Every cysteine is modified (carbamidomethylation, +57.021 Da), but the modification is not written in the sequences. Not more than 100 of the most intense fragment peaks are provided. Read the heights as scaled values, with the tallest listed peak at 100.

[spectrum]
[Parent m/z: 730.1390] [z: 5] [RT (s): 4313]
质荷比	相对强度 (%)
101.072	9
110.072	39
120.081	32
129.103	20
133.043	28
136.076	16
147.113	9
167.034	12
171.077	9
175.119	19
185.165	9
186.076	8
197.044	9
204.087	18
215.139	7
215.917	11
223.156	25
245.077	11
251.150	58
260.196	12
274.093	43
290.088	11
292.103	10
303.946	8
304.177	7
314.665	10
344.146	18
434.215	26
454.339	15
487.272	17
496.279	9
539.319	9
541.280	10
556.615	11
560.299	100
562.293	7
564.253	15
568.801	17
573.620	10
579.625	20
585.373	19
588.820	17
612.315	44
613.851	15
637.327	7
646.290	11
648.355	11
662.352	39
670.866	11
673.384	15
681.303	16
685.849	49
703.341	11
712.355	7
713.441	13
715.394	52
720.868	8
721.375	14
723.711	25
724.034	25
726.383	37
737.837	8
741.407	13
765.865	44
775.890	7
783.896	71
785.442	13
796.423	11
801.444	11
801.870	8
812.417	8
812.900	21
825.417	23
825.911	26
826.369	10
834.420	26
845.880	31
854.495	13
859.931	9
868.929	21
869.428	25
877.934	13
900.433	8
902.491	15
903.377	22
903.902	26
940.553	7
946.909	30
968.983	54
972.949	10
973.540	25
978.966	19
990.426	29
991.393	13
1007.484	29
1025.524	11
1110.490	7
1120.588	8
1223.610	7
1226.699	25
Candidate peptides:
* RYNPPIIHQGFQDTSSDCCFSYATQIPCKR (firm)
Mods: only the fixed ones
Elemental formula: C157H236N46O49S3
Theoretical neutral mass: 3645.6551 Da
Precursor mass error: +1.0 ppm
Matched intensity: 54%
Protein match: C-C motif chemokine 6 (Ccl6, P27784)
Position in protein: 33-62
Organism: Mus musculus
Observed mass: 3645.659 Da
Residues whose order the peaks leave open: R1-N3, Q9-G10, S16-D17, P27-K29
What each peak is: 175.12 y1, 560.30 y4, 673.38 y5, 801.44 y6, 902.49 y7, 487.27 y8(2+), 568.80 y9(2+), 612.32 y10(2+), 685.85 y11(2+), 765.87 y12(2+), 845.88 y13(2+), 564.25 y13(3+), 946.91 y15(2+), 990.43 y16(2+), 434.22 b3, 314.67 b5(2+), 741.41 b6, 854.50 b7, 496.28 b8(2+), 588.82 b10(2+), 662.35 b11(2+), 726.38 b12(2+), 783.90 b13(2+), 834.42 b14(2+), 556.62 b14(3+), 877.93 b15(2+), 978.97 b17(2+), 825.42 b14-H2O(2+), 825.91 b14-NH3(2+), 868.93 b15-H2O(2+), 869.43 b15-NH3(2+), 223.16 IH-CO internal, 251.15 IH internal, 101.07 imm(Q), 110.07 imm(H), 120.08 imm(F), 133.04 imm(C(cam)), 136.08 imm(Y)

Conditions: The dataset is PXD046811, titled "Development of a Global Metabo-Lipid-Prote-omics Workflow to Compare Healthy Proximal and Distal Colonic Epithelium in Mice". Biological source: Mus musculus. Conditions of this sample: genotype: wild type; health: healthy. Protease for the digest: trypsin. Recorded with HCD fragmentation (instrument: Q Exactive HF-X).